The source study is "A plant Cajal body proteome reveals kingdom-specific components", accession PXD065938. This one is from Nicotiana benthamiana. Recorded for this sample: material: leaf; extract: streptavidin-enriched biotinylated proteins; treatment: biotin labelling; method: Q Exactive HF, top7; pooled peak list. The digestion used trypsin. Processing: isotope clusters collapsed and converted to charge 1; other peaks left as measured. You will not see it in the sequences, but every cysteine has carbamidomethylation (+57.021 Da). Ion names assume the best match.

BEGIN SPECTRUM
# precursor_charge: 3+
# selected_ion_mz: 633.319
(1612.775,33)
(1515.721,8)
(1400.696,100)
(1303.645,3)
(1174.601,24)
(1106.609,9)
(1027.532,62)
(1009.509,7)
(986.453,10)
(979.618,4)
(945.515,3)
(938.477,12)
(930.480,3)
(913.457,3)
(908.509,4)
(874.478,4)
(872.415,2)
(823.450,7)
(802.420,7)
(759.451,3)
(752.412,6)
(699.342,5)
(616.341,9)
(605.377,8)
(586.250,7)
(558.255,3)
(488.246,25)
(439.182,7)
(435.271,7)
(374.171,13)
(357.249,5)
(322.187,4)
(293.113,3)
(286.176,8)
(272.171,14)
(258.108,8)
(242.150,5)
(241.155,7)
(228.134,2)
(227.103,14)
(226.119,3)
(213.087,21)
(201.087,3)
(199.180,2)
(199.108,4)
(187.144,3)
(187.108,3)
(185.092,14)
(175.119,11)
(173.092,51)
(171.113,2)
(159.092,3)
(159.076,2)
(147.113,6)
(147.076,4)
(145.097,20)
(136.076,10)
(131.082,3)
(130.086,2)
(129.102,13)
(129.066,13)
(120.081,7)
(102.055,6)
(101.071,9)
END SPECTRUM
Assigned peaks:
175.119 → y1 +R
488.246 → y4 +PSE
616.341 → y5 +K
802.420 → y6 +W
930.480 → y7 +Q
1027.532 → y8 +P
1174.601 → y9 +F
1303.645 → y10 +E
1400.696 → y11 +P
1515.721 → y12 +D
1612.775 → y13 +P
173.092 → b2 +TA
286.176 → b3 +I
374.171 → y3-NH3
913.457 → y7-NH3
145.097 → a2
185.092 → internal-PS
199.108 → internal-PE-CO
213.087 → internal-PD
226.119 → internal-PQ
227.103 → internal-PE
439.182 → internal-PDPE
586.250 → internal-PDPEF
101.071 → Q immonium
102.055 → E immonium
120.081 → F immonium
159.092 → W immonium
Call: TAIPDPEFPQWKPSER (very strong, 99%)
PTMs: none; Molecular formula: C87H128N22O26; Intensity explained: 69%; Cleavages seen: 12 of 15; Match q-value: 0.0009; Neutral mass: 1896.935 Da; Residues whose order the peaks leave open: T1-A2, P13-E15